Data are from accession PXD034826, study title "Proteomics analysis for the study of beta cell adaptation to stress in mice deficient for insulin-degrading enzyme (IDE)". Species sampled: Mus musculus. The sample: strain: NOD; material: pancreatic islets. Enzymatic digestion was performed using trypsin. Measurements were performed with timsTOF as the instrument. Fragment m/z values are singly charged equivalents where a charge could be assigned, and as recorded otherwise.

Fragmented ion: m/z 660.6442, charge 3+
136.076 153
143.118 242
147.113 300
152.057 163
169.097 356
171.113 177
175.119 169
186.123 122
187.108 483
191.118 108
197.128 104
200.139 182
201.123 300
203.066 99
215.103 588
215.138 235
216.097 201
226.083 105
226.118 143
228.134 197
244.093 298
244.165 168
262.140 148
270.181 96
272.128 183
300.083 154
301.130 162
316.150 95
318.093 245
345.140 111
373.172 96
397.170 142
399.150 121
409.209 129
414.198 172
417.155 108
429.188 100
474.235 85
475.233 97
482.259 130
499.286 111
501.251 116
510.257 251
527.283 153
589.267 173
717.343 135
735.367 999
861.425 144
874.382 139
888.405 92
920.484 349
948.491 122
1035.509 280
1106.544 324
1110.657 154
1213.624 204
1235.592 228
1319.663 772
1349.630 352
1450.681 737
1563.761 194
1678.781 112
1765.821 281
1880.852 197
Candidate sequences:
1. VDSDITNEADGKPQTFDK, 99%
Modifications: none | Elemental formula: C83H130N22O34 | Monoisotopic mass: 1978.9120 Da | Intensity explained: 59% | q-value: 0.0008 | Source protein: Interferon-inducible GTPase 1 (Iigp1, Q9QZ85) | Order not fixed by the main ion series: G11-K12, P13-Q14
Fragment ions: 147.113 [y1], 262.140 [y2], 409.209 [y3], 510.257 [y4], 735.367 [y6], 920.484 [y8], 1035.509 [y9], 1106.544 [y10], 1235.592 [y11], 1349.630 [y12], 1450.681 [y13], 1563.761 [y14], 1678.781 [y15], 1765.821 [y16], 1880.852 [y17], 215.103 [b2], 874.382 [b8], 399.150 [b4-H2O], 187.108 [a2], 186.123 [GK internal], 197.128 [IT-H2O internal], 203.066 [DS internal], 215.138 [IT internal], 216.097 [TN internal], 226.083 [NE-H2O internal], 226.118 [PQ internal], 244.093 [NE internal], 300.083 [DSD-H2O internal], 316.150 [SDI internal], 318.093 [DSD internal], 345.140 [TNE internal], 474.235 [PQTF internal]